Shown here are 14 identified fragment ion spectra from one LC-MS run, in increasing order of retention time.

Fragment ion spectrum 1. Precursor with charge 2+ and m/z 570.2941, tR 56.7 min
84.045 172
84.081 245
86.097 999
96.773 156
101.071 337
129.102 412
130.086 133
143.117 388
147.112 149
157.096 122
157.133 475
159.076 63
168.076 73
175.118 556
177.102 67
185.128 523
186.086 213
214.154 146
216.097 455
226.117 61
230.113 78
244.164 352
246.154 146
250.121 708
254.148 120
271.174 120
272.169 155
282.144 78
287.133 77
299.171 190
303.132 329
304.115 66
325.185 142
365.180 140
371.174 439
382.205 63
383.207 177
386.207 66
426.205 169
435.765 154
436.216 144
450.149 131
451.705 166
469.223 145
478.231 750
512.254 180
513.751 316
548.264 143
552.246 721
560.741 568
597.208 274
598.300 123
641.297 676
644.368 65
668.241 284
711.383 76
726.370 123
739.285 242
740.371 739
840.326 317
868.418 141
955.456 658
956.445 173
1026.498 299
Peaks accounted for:
  175.118 y1 +R
  246.154 y2 +A
  383.207 y3 +H
  512.254 y4 +E
  641.297 y5 +E
  740.371 y6 +V
  868.418 y7 +Q
  955.456 y8 +S
  478.231 y8^2
  1026.498 y9 +A
  513.751 y9^2
  185.128 b2 +IA
  426.205 y7-NH3^2
  469.223 y8-H2O^2
  254.148 b3-H2O
  382.205 b4-H2O
  157.133 a2
  244.164 a3
  159.076 int AS
  216.097 int SQ
  287.133 int ASQ
  84.045 imm E-H2O
  86.097 imm L/I
  101.071 imm Q
Top candidate: IASQVEEHAR (confidence 99%)
Monoisotopic mass: 1138.5731 Da | Precursor mass error: +0.5 ppm | Order not fixed by the main ion series: none

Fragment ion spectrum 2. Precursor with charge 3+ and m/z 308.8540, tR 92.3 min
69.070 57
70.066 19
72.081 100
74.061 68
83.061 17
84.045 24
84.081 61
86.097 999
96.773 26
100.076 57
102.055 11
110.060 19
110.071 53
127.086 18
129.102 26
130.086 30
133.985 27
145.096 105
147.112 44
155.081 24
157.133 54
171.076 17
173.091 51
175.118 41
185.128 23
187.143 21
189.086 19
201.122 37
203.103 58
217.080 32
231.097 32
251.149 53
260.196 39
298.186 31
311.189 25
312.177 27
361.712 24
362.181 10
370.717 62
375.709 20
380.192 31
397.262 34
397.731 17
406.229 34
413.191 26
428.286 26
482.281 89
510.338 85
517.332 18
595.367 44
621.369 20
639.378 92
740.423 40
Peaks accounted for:
  147.112 y1 +K
  74.061 y1^2
  260.196 y2 +L
  510.338 y4 +LH
  639.378 y5 +E
  740.423 y6 +T
  370.717 y6^2
  406.229 y7^2 +A
  185.128 b2 +IA
  129.102 y1-H2O
  130.086 y1-NH3
  621.369 y5-H2O
  311.189 y5-H2O^2
  361.712 y6-H2O^2
  157.133 a2
  145.096 int AT-CO
  155.081 int AT-H2O
  173.091 int AT
  203.103 int TE-CO
  231.097 int TE
  251.149 int LH
  362.181 int ELH-H2O
  380.192 int ELH
  84.045 imm E-H2O
  84.081 imm K-NH3
  86.097 imm L/I
  102.055 imm E
  110.071 imm H
Top candidate: IATELHLK (confidence 99%)
Monoisotopic mass: 923.5440 Da | Precursor mass error: -4.2 ppm | Order not fixed by the main ion series: L5-H6

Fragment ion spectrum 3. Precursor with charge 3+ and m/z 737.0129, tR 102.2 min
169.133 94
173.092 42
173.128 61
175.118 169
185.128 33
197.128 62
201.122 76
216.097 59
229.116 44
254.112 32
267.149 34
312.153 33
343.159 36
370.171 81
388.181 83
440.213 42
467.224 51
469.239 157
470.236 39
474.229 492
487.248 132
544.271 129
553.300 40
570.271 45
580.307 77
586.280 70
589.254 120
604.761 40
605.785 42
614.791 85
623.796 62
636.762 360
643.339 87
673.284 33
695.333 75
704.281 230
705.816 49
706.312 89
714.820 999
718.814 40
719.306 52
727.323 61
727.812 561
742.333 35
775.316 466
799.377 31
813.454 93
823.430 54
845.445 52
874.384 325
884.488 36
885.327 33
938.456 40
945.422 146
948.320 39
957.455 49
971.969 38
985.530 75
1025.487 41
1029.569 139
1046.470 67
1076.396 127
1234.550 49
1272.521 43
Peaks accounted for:
  175.118 y1 +R
  474.229 y4 +PSD
  589.254 y5 +D
  704.281 y6 +D
  775.316 y7 +A
  874.384 y8 +V
  945.422 y9 +A
  1046.470 y10 +T
  1234.550 y12 +ST
  173.092 b2 +AT
  388.181 b4 +NT
  487.248 b5 +V
  370.171 b4-H2O
  469.239 b5-H2O
  957.455 b10-H2O
Top candidate: ATNTVSQSSVSTTAVADDPSDR (confidence 99%)
Monoisotopic mass: 2208.0142 Da | Precursor mass error: +1.2 ppm | Order not fixed by the main ion series: A1-T2, N3-T4, S6-V10, S11-T12, P19-D21

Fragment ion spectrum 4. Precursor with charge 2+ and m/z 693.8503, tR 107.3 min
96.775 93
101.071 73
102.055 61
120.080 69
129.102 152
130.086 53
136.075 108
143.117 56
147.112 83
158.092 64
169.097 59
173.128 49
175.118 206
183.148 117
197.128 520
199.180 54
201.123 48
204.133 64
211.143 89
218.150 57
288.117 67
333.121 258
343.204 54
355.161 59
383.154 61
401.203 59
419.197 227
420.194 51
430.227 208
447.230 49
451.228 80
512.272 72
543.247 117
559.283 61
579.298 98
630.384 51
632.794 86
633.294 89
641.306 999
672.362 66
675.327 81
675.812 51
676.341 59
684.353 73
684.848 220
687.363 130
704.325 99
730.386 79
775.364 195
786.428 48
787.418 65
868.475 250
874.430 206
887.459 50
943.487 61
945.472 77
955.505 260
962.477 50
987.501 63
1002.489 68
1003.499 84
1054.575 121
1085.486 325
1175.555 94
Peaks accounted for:
  147.112 y1 +K
  218.150 y2 +A
  430.227 y4 +PD
  672.362 y6 +LE
  868.475 y8 +PV
  955.505 y9 +S
  1054.575 y10 +V
  333.121 b3 +NAM[Oxidation]
  129.102 y1-H2O
  130.086 y1-NH3
  201.123 y2-NH3
  158.092 a2
  684.848 precursor-H2O^2
  102.055 imm E
Top candidate: NAM[Oxidation]VSPVLEPDAK (confidence 99%)
Monoisotopic mass: 1385.6861 Da | Precursor mass error: -0.0 ppm | Order not fixed by the main ion series: N1-M3, P6-V7, L8-E9, P10-D11

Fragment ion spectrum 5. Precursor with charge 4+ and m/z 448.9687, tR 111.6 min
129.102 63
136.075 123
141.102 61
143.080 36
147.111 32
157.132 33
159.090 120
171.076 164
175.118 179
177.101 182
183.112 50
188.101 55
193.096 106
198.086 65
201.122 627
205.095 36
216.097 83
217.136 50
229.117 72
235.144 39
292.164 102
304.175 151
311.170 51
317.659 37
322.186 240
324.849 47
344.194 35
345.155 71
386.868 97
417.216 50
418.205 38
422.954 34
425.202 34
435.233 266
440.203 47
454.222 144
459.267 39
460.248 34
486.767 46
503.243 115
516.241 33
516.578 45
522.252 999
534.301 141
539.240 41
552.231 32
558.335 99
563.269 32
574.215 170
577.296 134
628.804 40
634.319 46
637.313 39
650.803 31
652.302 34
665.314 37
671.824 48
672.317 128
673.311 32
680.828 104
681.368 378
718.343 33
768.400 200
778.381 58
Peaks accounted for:
  175.118 y1 +R
  344.194 y5^2
  486.767 y7^2 +RE
  324.849 y7^3
  386.868 y9^3 +AD
  637.313 y10^2 +D
  680.828 y11^2 +S
  454.222 y11^3
  503.243 y12^3 +F
  522.252 y13^3 +G
  229.117 b2 +DL
  628.804 y10-NH3^2
  671.824 y11-H2O^2
  672.317 y11-NH3^2
  201.122 a2
  177.101 int GF-CO
  205.095 int GF
Top candidate: DLGFSDADREENIRR (confidence 99%)
Monoisotopic mass: 1791.8500 Da | Precursor mass error: -2.4 ppm | Order not fixed by the main ion series: D1-L2, A7-D8, R9-E10, E11-R14

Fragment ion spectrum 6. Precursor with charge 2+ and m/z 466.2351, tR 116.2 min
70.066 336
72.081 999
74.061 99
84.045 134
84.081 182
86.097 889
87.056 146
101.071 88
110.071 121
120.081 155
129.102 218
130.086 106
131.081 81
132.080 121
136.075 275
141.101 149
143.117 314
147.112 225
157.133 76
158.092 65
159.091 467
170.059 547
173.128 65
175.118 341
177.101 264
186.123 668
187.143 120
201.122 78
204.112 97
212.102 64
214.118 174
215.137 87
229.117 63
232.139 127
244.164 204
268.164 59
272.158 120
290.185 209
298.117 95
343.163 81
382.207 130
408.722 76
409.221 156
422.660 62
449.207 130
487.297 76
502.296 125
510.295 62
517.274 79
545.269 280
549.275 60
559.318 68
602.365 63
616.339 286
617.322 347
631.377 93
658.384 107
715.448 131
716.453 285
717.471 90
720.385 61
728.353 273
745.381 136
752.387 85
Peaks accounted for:
  175.118 y1 +R
  502.296 y4 +LVD
  617.322 y5 +D
  745.381 y6 +Q
  158.092 y1-NH3
  728.353 y6-NH3
  298.117 b2-NH3
  72.081 imm V
  84.045 imm Q-NH3
  86.097 imm L/I
  101.071 imm Q
  159.091 imm W
Top candidate: WQDLVDR (confidence 99%)
Monoisotopic mass: 930.4559 Da | Precursor mass error: -0.3 ppm | Order not fixed by the main ion series: L4-D6

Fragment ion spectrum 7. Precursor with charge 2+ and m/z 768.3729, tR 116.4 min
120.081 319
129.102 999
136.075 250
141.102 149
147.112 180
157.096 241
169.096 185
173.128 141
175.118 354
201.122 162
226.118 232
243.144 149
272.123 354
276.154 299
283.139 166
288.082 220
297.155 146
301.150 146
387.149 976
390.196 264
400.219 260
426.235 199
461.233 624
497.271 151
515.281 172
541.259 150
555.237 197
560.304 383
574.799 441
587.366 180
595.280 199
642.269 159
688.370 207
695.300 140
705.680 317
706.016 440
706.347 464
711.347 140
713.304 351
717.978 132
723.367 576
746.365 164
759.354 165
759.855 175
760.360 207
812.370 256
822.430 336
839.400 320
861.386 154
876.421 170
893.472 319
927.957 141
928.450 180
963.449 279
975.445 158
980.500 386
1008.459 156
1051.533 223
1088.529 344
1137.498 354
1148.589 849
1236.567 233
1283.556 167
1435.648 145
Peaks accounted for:
  147.112 y1 +K
  276.154 y2 +E
  746.365 y7
  861.386 y8 +D
  1008.459 y9 +F
  1137.498 y10 +E
  1236.567 y11 +V
  711.347 y13^2 +GK
  129.102 y1-H2O
  283.139 b3-NH3
  759.354 precursor-H2O^2
  759.855 precursor-NH3^2
  120.081 imm F
  760.360 precursor-NH3^2 isotope
Top candidate: NGKVEFDGNLEGEK (confidence 90%)
Monoisotopic mass: 1534.7264 Da | Precursor mass error: +3.2 ppm | Order not fixed by the main ion series: G2-K3, G8-G12

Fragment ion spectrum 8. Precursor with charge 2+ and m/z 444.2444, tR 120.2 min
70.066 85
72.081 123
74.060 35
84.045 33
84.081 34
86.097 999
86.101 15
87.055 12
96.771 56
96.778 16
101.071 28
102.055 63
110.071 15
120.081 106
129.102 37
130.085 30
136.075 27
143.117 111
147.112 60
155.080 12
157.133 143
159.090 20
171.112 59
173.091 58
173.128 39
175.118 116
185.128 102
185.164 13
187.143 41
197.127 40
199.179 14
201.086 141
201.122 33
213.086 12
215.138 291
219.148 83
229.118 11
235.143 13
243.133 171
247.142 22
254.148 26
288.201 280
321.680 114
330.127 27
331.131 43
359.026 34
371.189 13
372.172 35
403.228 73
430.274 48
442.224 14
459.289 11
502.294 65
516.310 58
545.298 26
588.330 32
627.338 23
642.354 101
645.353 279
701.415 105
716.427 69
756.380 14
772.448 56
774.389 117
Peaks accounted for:
  175.118 y1 +R
  288.201 y2 +I
  403.228 y3 +D
  516.310 y4 +L
  645.353 y5 +E
  774.389 y6 +E
  243.133 b2 +LE
  372.172 b3 +E
  627.338 y5-H2O
  756.380 y6-H2O
  215.138 a2
  201.122 int LD-CO
  229.118 int LD
  84.045 imm E-H2O
  86.097 imm L/I
  102.055 imm E
Top candidate: LEELDIR (confidence 99%)
Monoisotopic mass: 886.4760 Da | Precursor mass error: -2.0 ppm | Order not fixed by the main ion series: none

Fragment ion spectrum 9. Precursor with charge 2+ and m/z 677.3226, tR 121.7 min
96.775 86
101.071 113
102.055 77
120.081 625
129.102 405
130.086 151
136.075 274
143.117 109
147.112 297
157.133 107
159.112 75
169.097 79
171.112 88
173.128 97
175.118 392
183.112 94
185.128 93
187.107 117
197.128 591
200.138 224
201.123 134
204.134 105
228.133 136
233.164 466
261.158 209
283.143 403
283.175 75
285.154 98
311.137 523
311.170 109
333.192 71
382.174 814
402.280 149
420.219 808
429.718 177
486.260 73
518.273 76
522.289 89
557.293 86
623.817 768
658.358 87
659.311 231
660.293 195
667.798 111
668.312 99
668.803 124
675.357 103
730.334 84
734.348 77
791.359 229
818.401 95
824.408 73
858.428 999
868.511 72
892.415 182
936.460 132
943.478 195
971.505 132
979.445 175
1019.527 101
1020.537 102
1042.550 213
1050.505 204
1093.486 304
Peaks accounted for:
  147.112 y1 +K
  333.192 y2 +W
  518.273 y4 +GQ
  734.348 y6 +SE
  791.359 y7 +G
  892.415 y8 +T
  979.445 y9 +S
  1093.486 y10 +N
  261.158 b2 +LF
  129.102 y1-H2O
  130.086 y1-NH3
  233.164 a2
  668.312 precursor-H2O^2
  668.803 precursor-NH3^2
  101.071 imm Q
  102.055 imm E
  120.081 imm F
Top candidate: LFNSTGSEGQWK (confidence 99%)
Monoisotopic mass: 1352.6361 Da | Precursor mass error: -4.0 ppm | Order not fixed by the main ion series: L1-F2, S7-E8, G9-Q10
Apparently also in the isolation window: FYALPEDDVRK, charge 2, m/z 676.85; its peaks: b2 311.137, b3 382.174, y3 402.280, y7 858.428, y9 1042.550

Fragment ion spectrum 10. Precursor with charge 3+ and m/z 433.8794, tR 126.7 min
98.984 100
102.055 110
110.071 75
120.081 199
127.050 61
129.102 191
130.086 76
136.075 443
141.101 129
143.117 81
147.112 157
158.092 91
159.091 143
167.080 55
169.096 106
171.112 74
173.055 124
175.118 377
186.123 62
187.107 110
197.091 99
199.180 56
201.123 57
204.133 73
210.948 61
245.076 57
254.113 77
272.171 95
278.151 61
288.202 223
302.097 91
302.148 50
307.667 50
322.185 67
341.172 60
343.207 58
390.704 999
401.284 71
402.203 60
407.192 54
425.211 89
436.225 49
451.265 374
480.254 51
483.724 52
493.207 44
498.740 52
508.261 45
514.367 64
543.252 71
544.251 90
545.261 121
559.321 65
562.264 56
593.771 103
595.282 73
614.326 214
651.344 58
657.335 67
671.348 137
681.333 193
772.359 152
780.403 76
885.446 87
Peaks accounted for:
  147.112 y1 +K
  278.151 y2 +M
  407.192 y3 +E
  544.251 y4 +H
  657.335 y5 +L
  772.359 y6 +D
  885.446 y7 +L
  593.771 y10^2 +GDE
  171.112 b2 +LG
  129.102 y1-H2O
  130.086 y1-NH3
  498.740 y8-H2O^2
  143.117 a2
  102.055 imm E
  110.071 imm H
Top candidate: LGDELDLHEMK (confidence 90%)
Monoisotopic mass: 1298.6177 Da | Precursor mass error: -1.0 ppm | Order not fixed by the main ion series: D3-E4

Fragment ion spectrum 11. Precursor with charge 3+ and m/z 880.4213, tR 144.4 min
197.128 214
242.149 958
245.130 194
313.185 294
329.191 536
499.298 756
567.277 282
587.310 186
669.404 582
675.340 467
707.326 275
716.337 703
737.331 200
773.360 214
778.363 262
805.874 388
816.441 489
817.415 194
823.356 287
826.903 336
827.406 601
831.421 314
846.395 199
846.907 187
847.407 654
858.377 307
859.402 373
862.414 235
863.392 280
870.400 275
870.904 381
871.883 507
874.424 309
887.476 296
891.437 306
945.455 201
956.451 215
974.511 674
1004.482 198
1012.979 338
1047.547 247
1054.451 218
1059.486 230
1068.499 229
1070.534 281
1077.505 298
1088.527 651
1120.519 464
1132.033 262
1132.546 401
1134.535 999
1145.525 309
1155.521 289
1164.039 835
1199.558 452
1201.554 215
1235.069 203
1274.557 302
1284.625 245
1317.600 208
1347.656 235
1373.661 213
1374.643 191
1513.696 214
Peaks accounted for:
  329.191 y3 +GPR
  499.298 y5 +GI
  669.404 y7 +GI
  816.441 y8 +M[Oxidation]
  887.476 y9 +A
  974.511 y10 +S
  1134.535 y11 +C[Carbamidomethyl]
  891.437 y16^2
  1012.979 y18^2 +NE
  1120.519 y20^2 +SQ
  1164.039 y21^2 +S
  1199.558 y22^2 +A
  1235.069 y23^2 +A
  242.149 b3 +GLA
  313.185 b4 +A
  1070.534 y11-CH4SO
  737.331 y14-NH3^2
  1068.499 y19-NH3^2
  1088.527 y20-CH4SO^2
  1132.033 y21-CH4SO^2
  1155.521 y21-NH3^2
  1374.643 b13-H2O
  874.424 precursor-H2O^3
Top candidate: GLAASSQNEYKENLC[Carbamidomethyl]SAM[Oxidation]GIGIGPR (confidence 99%)
Monoisotopic mass: 2638.2479 Da | Precursor mass error: -2.2 ppm | Order not fixed by the main ion series: G1-L2, S6-Q7, N8-E9, Y10-L14, G19-I20, G21-I22, G23-R25

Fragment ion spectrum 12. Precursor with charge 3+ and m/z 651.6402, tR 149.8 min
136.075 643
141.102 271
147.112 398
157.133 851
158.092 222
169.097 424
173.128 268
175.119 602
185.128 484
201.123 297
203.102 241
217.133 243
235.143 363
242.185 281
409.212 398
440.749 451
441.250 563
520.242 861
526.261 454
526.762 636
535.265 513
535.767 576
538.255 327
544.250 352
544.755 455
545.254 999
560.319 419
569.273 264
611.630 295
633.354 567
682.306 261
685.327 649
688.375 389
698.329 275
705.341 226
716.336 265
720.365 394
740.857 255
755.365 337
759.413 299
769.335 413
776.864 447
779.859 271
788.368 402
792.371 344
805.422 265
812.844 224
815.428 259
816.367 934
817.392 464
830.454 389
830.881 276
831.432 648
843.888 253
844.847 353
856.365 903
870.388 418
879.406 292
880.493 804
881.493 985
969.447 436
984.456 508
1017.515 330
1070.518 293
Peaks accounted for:
  147.112 y1 +K
  682.306 y6
  769.335 y7 +S
  856.365 y8 +S
  969.447 y9 +L
  569.273 y11^2 +PA
  538.255 b5
  685.327 b6 +F
  816.367 b7 +M
  984.456 b9 +PA
  705.341 y7-CH4SO
  792.371 y8-CH4SO
  788.368 a7
Top candidate: ATHDIFMPALSSTM[Oxidation]TEGK (confidence 90%)
Monoisotopic mass: 1951.9019 Da | Precursor mass error: -1.6 ppm | Order not fixed by the main ion series: A1-I5, P8-A9, T13-G17

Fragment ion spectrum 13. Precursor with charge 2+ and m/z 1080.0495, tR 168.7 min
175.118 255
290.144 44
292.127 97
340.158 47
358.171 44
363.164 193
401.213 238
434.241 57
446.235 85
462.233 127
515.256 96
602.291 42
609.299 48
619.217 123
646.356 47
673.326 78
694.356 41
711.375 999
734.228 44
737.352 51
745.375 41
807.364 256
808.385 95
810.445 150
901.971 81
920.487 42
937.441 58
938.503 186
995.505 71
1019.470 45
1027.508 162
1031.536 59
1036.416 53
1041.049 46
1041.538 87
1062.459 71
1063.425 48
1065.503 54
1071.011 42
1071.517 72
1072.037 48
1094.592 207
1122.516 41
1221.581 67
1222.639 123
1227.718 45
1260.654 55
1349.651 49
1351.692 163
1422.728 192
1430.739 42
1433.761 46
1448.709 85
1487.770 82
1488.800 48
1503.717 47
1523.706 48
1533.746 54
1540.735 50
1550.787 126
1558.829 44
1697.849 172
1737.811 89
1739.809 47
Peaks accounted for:
  175.118 y1 +R
  401.213 y3 +PE
  515.256 y4 +N
  711.375 y6 +PV
  810.445 y7 +V
  938.503 y8 +Q
  1094.592 y10 +GV
  1222.639 y11 +Q
  1351.692 y12 +E
  1422.728 y13 +A
  1550.787 y14 +Q
  1697.849 y15 +F
  292.127 b3 +GAY
  363.164 b4 +A
  462.233 b5 +V
  609.299 b6 +F
  737.352 b7 +Q
  937.441 b9 +AE
  1065.503 b10 +Q
  1122.516 b11 +G
  1221.581 b12 +V
  1349.651 b13 +Q
  1448.709 b14 +V
  694.356 y6-NH3
  920.487 y8-H2O
  1533.746 y14-NH3
  434.241 a5
  446.235 int AVFQ
Top candidate: GAYAVFQAEQGVQVPVNPER (confidence 99%)
Monoisotopic mass: 2158.0807 Da | Precursor mass error: +1.7 ppm | Order not fixed by the main ion series: G1-Y3, P15-V16, P18-E19

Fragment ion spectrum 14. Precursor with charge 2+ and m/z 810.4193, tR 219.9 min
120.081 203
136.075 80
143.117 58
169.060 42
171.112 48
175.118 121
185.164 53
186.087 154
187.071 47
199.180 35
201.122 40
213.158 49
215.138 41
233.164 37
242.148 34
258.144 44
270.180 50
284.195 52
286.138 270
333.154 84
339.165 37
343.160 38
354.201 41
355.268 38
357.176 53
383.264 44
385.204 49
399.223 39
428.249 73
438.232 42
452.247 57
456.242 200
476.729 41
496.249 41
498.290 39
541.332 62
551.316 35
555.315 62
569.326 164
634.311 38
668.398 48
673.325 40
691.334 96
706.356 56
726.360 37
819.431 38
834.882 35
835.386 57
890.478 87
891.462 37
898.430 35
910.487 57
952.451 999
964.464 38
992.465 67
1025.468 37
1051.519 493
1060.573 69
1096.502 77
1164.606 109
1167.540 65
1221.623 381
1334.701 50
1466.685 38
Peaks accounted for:
  175.118 y1 +R
  496.249 y4 +SYA
  726.360 y6 +MV
  952.451 y8 +PE
  476.729 y8^2
  1051.519 y9 +V
  1164.606 y10 +I
  1221.623 y11 +G
  1334.701 y12 +L
  187.071 b2 +AD
  286.138 b3 +V
  399.223 b4 +L
  456.242 b5 +G
  569.326 b6 +I
  668.398 b7 +V
  169.060 b2-H2O
  438.232 b5-H2O
  551.316 b6-H2O
  258.144 a3
  428.249 a5
  541.332 a6
  143.117 int LG-CO
  171.112 int LG
  185.164 int VL-CO
  213.158 int VL
  270.180 int VLG
  284.195 int LGI
  383.264 int VLGI
  385.204 int DVLG
  136.075 imm Y
Top candidate: ADVLGIVPEMVSYAR (confidence 90%)
Monoisotopic mass: 1618.8389 Da | Precursor mass error: -9.2 ppm | Order not fixed by the main ion series: A1-D2, P8-E9, M10-V11, S12-A14

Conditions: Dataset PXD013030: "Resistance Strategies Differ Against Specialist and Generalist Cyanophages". Sample conditions: organism: Synechococcus; treatment: cyanophage infection. Proteins were proteolysed with trypsin. Instrument: Q Exactive (fragmentation by HCD).